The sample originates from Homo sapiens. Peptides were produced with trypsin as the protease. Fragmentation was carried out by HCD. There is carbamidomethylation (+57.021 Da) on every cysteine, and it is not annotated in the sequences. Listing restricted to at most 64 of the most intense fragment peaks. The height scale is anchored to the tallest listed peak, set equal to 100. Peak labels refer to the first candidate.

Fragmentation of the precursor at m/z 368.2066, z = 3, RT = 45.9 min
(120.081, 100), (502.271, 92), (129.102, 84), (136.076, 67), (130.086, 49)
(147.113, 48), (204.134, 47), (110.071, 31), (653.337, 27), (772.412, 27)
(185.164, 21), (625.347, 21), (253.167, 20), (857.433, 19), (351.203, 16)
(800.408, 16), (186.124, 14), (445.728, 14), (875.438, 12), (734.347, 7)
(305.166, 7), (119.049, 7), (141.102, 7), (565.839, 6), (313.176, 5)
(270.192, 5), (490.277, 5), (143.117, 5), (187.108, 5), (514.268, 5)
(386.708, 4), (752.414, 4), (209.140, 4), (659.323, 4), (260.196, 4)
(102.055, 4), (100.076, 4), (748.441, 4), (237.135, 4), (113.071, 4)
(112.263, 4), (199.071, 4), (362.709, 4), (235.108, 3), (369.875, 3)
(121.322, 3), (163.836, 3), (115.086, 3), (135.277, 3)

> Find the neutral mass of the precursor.
In daltons, 1101.598, from (m/z − 1.00728) × 3.

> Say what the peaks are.
120.081 is imm. F, 129.102 is y1-18, 130.086 is y1-17, 136.076 is imm. Y, 147.113 is y1, 185.164 is a2, 186.124 is y2-18, 187.108 is y2-17, 204.134 is y2, 270.192 is int(LR), 351.203 is y3, 445.728 is y7(2+), 490.277 is int(LRYG), 502.271 is y8(2+), 514.268 is y4, 734.347 is y6, 752.414 is b6

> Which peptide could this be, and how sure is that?
VLRYGYFGK
Confidence in the match: high, 99%

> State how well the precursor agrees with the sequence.
Calculated m/z: 368.2063; error: +0.8 ppm.

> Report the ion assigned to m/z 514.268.
The m/z 514.268 peak is y4, meaning the last 4 residues (YFGK), charge 1+.

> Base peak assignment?
mz=120.081; ion=imm. F; description=the immonium ion of phenylalanine

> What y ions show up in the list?
y1, y2, y3, y4, y6, y7 and y8.